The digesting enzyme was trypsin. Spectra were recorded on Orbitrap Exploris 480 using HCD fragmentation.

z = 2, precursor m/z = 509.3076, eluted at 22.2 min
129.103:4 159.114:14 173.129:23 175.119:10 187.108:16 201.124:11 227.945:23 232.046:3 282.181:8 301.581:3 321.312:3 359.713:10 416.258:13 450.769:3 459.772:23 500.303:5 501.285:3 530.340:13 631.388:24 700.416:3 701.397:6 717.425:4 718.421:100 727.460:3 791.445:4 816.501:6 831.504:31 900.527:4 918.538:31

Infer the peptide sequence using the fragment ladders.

The 2+ precursor ion, m/z 509.3076, has neutral mass 1016.601 Da.

y series, reading in from the C-terminus, initial value water plus a proton (19.018):
y1 175.119: +156.101 = R
y? 530.340: +355.221 = unidentified residues
y? 631.388: +101.048 = T
y? 718.421: +87.033 = S
y? 831.504: +113.083 = L/I
y? 918.538: +87.034 = S
From the final y ion to the whole peptide (MH+): 99.07 = V

Putting the steps together: VSLST<gap 355.221>R. This is not a full sequence. Mass does not tell L from I, so L stands for either.

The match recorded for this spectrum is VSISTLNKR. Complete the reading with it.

- LNK: calculated 355.222, observed 355.221
Its calculated mass is 1016.598 Da, and the precursor gives 1016.601.

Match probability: 99%
Assigned peaks: y6 (718.421), y8 (918.538), y7 (831.504), y5 (631.388), int SI-CO (173.129), y8^2+ (459.772), b2 (187.108), a2 (159.114), y4 (530.340), y7^2+ (416.258), int SI (201.124), y6^2+ (359.713), y1 (175.119), b3-H2O (282.181), y6-NH3 (701.397), precursor-H2O^2+ (500.303), y8-H2O (900.527), y6-H2O (700.416), y8-H2O^2+ (450.769)